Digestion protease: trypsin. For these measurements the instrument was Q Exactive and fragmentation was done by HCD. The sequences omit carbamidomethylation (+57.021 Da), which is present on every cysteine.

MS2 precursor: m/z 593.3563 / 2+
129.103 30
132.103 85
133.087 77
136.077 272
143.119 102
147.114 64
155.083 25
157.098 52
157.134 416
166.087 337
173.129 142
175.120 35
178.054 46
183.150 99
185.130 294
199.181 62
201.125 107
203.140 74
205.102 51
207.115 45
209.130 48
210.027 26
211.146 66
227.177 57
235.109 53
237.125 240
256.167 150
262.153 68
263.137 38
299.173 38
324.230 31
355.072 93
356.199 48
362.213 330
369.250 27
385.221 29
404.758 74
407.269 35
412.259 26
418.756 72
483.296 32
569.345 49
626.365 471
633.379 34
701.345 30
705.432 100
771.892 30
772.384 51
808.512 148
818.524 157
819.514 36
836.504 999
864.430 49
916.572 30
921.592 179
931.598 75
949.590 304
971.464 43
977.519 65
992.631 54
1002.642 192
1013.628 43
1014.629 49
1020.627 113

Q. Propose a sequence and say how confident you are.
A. RLDLAGPLLAF 99%

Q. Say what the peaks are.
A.
155.083 internal GP
157.134 internal LA-CO
166.087 y1+
183.150 internal PL-CO
185.130 internal LA
199.181 internal LL-CO
211.146 internal PL
227.177 internal LL
237.125 y2+
324.230 internal PLL
362.213 b7++
385.221 b3+
418.756 b8++
569.345 b5+
626.365 b6+
808.512 a8+
836.504 b8+
921.592 a9+
949.590 b9+
992.631 a10+
1020.627 b10+

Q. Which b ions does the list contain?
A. b3, b5, b6, b7, b8, b9 and b10.

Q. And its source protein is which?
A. DNA-directed RNA polymerase II subunit RPB2 (POLR2B, P30876), residues 392 to 402.

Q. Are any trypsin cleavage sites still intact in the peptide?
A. 1 missed: after R1.

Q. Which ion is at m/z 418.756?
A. The peak at m/z 418.756 is assigned to b8++, which represents the first 8 residues (RLDLAGPL), charge 2+.